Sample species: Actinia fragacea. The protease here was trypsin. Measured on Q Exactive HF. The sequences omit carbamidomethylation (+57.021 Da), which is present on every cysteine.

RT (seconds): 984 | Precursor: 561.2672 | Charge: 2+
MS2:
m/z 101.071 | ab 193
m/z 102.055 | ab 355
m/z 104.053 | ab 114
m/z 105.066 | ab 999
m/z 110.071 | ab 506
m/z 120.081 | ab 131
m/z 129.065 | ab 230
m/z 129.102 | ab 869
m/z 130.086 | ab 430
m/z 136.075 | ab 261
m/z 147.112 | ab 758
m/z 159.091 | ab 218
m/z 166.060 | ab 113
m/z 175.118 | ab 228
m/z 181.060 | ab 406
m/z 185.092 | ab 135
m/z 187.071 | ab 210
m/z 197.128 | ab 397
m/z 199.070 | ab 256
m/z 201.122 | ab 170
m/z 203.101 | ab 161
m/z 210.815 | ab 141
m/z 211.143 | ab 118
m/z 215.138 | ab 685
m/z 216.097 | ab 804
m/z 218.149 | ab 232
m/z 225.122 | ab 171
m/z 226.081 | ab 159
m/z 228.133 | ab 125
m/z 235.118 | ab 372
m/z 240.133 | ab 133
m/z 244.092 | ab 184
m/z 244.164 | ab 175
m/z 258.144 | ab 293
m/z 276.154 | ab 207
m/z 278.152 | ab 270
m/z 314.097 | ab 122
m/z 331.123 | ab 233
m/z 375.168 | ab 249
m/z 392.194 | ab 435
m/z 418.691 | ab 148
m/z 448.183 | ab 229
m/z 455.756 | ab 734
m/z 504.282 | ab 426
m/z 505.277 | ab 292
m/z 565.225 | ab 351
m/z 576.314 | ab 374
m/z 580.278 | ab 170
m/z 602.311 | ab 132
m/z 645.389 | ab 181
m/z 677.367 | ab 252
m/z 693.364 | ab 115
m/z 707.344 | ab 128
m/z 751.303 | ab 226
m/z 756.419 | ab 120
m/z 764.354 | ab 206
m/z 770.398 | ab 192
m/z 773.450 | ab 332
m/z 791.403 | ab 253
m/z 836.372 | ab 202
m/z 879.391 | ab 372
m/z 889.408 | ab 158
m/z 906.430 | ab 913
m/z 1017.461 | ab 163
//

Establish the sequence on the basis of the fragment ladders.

Since the precursor at m/z 561.2672 has charge 2+, its neutral mass is 1120.520 Da.

Beginning at water plus a proton (19.018), read the y ions from the C-terminus:
y1 147.112: +128.094 = K
y2 278.152: +131.040 = M
y3 392.194: +114.042 = N
y4 505.277: +113.083 = L/I
y5 576.314: +71.037 = A
y6 677.367: +101.053 = T
y7 791.403: +114.036 = N
y8 906.430: +115.027 = D
Intact peptide (MH+) less the final y ion: 215.10 = a gap, perhaps N + T, or Q + S

The b series is read from the N-terminus and starts from a proton (1.007):
b2 216.097: +215.090 = a gap, perhaps N + T, or Q + S
b3 331.123: +115.026 = D

The steps fix [215.090]DNTALNMK, where a mass stands for residues that they leave open. Any L could be I.

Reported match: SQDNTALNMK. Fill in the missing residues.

215.090 = SQ (calculated 215.091)
Peptide mass: 1120.518 Da (calculated).

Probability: 99%
What each peak is: 147.112 -> y1, 278.152 -> y2, 392.194 -> y3, 505.277 -> y4, 576.314 -> y5, 677.367 -> y6, 791.403 -> y7, 906.430 -> y8, 216.097 -> b2, 331.123 -> b3, 129.102 -> y1-H2O, 130.086 -> y1-NH3, 375.168 -> y3-NH3, 889.408 -> y8-NH3, 1017.461 -> y9-NH3, 199.070 -> b2-NH3, 314.097 -> b3-NH3, 101.071 -> imm. Q, 104.053 -> imm. M